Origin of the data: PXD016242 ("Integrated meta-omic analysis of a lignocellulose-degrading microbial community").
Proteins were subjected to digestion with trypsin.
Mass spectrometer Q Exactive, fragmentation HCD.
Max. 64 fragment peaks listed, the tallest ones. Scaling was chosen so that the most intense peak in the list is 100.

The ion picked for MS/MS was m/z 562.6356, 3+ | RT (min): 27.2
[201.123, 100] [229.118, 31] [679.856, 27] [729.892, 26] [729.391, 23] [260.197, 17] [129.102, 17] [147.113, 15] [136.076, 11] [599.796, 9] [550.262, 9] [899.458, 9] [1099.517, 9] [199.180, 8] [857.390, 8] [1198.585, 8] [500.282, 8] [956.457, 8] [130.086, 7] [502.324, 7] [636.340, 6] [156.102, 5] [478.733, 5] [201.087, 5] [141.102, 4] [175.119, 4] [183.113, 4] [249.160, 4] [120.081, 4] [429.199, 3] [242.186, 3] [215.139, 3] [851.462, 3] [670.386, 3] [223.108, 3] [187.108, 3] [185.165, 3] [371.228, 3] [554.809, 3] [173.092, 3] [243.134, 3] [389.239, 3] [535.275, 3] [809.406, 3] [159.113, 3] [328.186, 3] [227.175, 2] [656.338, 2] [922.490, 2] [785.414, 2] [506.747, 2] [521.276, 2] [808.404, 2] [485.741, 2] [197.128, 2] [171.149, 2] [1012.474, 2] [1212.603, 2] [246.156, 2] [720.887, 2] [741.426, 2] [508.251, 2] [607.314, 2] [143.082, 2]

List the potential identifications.
DIVSYTRPHDIEIK (very strong, 99%)

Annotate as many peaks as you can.
| m/z | ion |
|---|---|
| 129.102 | y1-H2O |
| 130.086 | y1-NH3 |
| 136.076 | imm Y |
| 147.113 | y1 |
| 159.113 | internal VS-CO |
| 187.108 | internal VS |
| 201.123 | a2 |
| 215.139 | internal IE-CO |
| 229.118 | b2 |
| 242.186 | y2-H2O |
| 243.134 | internal IE |
| 260.197 | y2 |
| 328.186 | b3 |
| 371.228 | y3-H2O |
| 389.239 | y3 |
| 502.324 | y4 |
| 508.251 | internal SYTR |
| 535.275 | b9++ |
| 554.809 | y9++ |
| 636.340 | y10++ |
| 679.856 | y11++ |
| 729.391 | y12++ |
| 729.892 | y12++ M+1 |
| 851.462 | y7 |